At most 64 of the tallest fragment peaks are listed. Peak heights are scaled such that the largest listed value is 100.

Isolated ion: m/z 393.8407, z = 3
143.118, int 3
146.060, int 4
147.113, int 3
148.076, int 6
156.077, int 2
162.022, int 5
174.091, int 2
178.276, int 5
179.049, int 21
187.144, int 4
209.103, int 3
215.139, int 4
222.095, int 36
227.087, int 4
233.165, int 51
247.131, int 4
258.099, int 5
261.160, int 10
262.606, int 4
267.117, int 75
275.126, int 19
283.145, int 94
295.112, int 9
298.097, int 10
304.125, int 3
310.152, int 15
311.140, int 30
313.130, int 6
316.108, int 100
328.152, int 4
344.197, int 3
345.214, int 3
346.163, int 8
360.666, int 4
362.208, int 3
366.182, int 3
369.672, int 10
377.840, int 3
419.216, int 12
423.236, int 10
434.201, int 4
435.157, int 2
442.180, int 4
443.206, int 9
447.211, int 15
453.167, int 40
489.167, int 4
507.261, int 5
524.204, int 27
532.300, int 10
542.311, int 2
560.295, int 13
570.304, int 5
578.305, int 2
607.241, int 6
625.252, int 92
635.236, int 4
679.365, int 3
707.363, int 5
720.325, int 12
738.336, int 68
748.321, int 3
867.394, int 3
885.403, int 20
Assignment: MYFLTAHHC[+57.0215]
Chance of being right: 0.99
Modifications: carbamidomethylation on C9
Precursor error: +0.1 ppm
Matched intensity: 84%
Cleavages seen: 7 of 8
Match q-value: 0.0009
From protein: Protease 1 (P15636)
Taxon: Achromobacter lyticus
Specificity: one end was not made by the enzyme
Explained peaks: 179.049 -> y1; 316.108 -> y2; 453.167 -> y3; 227.087 -> y3 2+; 524.204 -> y4; 262.606 -> y4 2+; 625.252 -> y5; 313.130 -> y5 2+; 738.336 -> y6; 369.672 -> y6 2+; 885.403 -> y7; 443.206 -> y7 2+; 295.112 -> b2; 442.180 -> b3; 298.097 -> y2-H2O; 435.157 -> y3-H2O; 607.241 -> y5-H2O; 304.125 -> y5-H2O 2+; 720.325 -> y6-H2O; 360.666 -> y6-H2O 2+; 867.394 -> y7-H2O; 434.201 -> y7-H2O 2+; 267.117 -> a2; 187.144 -> internal LT-CO; 209.103 -> internal AH; 215.139 -> internal LT; 233.165 -> internal FL-CO; 247.131 -> internal HH-CO; 261.160 -> internal FL; 275.126 -> internal HH; 283.145 -> internal YF-CO; 310.152 -> internal TAH; 311.140 -> internal YF; 344.197 -> internal FLT-H2O; 346.163 -> internal AHH; 362.208 -> internal FLT; 423.236 -> internal LTAH; 447.211 -> internal TAHH

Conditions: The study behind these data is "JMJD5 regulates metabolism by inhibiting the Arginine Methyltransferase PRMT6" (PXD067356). Species listed for the study: Homo sapiens and Mus musculus. The study asks how the dioxygenase JMJD5 acts on its targets and identifies arginine hydroxylation of ISY1, which then inhibits PRMT6. These runs analyse ISY1 in the presence of wild-type or catalytically dead JMJD5, in triplicate, presumably to detect the JMJD5-dependent hydroxylation. Sample details: genotype: JMJD5 wild type. Proteolytic enzyme: trypsin. How were the spectra acquired? On Orbitrap Fusion Lumos, using HCD.